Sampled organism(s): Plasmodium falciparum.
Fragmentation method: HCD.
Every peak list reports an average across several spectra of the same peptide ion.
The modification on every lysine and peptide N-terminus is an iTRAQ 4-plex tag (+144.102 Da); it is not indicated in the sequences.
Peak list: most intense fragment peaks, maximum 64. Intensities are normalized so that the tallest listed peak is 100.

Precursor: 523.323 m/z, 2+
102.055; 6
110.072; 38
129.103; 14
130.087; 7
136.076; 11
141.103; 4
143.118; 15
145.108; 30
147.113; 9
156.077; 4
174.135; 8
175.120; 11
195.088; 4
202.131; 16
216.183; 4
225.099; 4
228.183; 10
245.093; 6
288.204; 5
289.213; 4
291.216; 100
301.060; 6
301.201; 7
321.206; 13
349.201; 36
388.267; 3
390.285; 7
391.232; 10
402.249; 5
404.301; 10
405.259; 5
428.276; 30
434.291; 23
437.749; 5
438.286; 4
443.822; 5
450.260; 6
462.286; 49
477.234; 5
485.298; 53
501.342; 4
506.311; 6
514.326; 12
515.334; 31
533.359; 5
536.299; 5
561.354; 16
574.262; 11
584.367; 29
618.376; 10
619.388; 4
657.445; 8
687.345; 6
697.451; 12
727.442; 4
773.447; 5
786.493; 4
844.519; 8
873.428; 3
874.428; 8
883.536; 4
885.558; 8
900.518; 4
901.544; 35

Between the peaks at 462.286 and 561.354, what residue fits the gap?
The match is valine (V): gap 99.068, residue mass 99.068.

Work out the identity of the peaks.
{"291.216": "y1", "428.276": "y2", "485.298": "y3", "584.367": "y4", "697.451": "y5", "844.519": "y6", "202.131": "b1", "349.201": "b2", "462.286": "b3", "561.354": "b4", "618.376": "b5", "174.135": "a1", "321.206": "a2", "434.291": "a3", "533.359": "a4", "514.326": "prec-H2O(2+)", "195.088": "int. GH", "110.072": "immonium H", "145.108": "tag ion", "619.388": "b5+i"}

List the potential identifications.
1) GFLVGHK, probability 99%

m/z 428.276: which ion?
The m/z 428.276 peak is y2, meaning the last 2 residues (HK), charge 1+.

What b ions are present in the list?
b1, b2, b3, b4 and b5.